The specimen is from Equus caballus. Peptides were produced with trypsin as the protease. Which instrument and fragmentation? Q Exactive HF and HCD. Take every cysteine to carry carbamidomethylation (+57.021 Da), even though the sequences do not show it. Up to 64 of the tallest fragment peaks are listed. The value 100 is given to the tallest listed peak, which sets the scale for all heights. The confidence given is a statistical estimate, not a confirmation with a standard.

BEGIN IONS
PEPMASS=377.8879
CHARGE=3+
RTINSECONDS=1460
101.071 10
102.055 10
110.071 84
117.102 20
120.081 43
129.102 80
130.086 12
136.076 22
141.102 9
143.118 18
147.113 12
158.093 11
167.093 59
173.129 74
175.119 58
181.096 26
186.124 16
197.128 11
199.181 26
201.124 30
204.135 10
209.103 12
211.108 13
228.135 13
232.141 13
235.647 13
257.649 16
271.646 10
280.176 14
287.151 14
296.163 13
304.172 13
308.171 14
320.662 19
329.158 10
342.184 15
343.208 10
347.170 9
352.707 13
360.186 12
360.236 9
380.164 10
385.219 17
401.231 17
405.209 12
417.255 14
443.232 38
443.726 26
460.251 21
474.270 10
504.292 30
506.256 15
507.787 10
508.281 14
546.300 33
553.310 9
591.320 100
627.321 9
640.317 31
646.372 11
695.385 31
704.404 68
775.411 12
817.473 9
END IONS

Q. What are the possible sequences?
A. VQSILSSGGKR (99%)

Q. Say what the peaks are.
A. 175.119 [y1], 360.236 [y3], 417.255 [y4], 504.292 [y5], 591.320 [y6], 296.163 [y6^2+], 704.404 [y7], 352.707 [y7^2+], 228.135 [b2], 158.093 [y1-NH3], 343.208 [y3-NH3], 507.787 [y10-H2O^2+], 508.281 [y10-NH3^2+], 211.108 [b2-NH3], 101.071 [imm(Q)]

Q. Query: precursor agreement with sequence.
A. The calculated m/z is 377.8875, so the error is +1.0 ppm.

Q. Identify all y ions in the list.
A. y1, y3, y4, y5, y6 and y7.